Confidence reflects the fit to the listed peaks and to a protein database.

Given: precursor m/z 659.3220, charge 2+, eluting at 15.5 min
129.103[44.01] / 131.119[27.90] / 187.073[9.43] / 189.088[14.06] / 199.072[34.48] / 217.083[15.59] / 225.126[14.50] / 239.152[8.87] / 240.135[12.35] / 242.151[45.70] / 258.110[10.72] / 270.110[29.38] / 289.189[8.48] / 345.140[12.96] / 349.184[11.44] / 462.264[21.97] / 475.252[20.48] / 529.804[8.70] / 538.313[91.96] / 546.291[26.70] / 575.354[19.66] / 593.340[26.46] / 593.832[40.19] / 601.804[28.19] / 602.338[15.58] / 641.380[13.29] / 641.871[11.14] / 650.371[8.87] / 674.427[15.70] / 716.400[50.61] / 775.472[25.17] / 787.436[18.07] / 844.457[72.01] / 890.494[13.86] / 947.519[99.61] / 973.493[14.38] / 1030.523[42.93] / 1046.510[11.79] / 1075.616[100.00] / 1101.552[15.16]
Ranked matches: {"DTAGEGAGLAGEAAK": 0.99}
Modifications: none; Chemical formula: C53H88N16O23; Calculated mass: 1316.6208 Da; Precursor error: +6.5 ppm; Intensity explained: 41%; Bonds covered: 10 of 14; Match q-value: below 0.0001; From protein: Methyl-accepting chemotaxis protein (C3Y92_07575, A0A4P6HKQ3); Location: 559-573
Peak labels:
289.189  y3
475.252  y5
546.291  y6
716.400  y8
787.436  y9
844.457  y10
973.493  y11
1030.523  y12
1101.552  y13
601.804  y14^2
217.083  b2
345.140  b4
129.103  y1-18
199.072  b2-18
270.110  b3-18
189.088  a2
258.110  int AGE
Apparently also in the isolation window: IQKGDTVILSSR, charge 2, m/z 658.88; its peaks: b2 242.151, y3 349.184, y5 575.354, y6 674.427, y7 775.472, y8 890.494, y9 947.519, y10 1075.616

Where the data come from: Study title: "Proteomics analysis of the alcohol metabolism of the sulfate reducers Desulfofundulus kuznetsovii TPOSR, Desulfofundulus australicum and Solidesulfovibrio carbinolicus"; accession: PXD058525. Experimental condition: material: cells; genotype: wild type; treatment: electron donor: methanol; dose: 20 mM; medium: sulfate basal medium with cobalt and vitamin B12; time: mid-exponential phase. Digested with trypsin. Instrument: Orbitrap Exploris 480 (fragmentation by HCD).